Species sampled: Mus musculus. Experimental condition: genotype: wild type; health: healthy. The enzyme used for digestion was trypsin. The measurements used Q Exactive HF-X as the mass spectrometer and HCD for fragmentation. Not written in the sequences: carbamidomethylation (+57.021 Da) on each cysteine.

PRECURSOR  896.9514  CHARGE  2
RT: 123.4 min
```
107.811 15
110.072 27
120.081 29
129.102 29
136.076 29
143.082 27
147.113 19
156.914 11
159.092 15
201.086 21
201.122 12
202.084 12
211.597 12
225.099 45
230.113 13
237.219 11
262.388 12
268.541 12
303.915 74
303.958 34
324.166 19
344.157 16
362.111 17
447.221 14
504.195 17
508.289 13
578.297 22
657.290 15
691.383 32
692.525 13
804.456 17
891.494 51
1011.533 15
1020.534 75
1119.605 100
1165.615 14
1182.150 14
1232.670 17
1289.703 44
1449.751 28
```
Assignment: AASNCGIVESILNW(+31.99)VK (fairly high)
Formula: C77H125N21O26S
Mass error: +3.2 ppm
Share of listed intensity explained: 57%
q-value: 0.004
Protein's organism: Mus musculus
Measured neutral mass: 1791.888 Da
Ions assigned: {"129.102": "y1-H2O+", "143.082": "b2+", "147.113": "y1+", "159.092": "imm. W", "201.122": "internal SI", "202.084": "internal SN", "230.113": "b3+", "344.157": "b4+", "362.111": "internal SNC", "447.221": "y3-NH3+", "504.195": "b5+", "578.297": "y4+", "691.383": "y5+", "804.456": "y6+", "891.494": "y7+", "1020.534": "y8+", "1119.605": "y9+", "1232.670": "y10+", "1289.703": "y11+", "1449.751": "y12+"}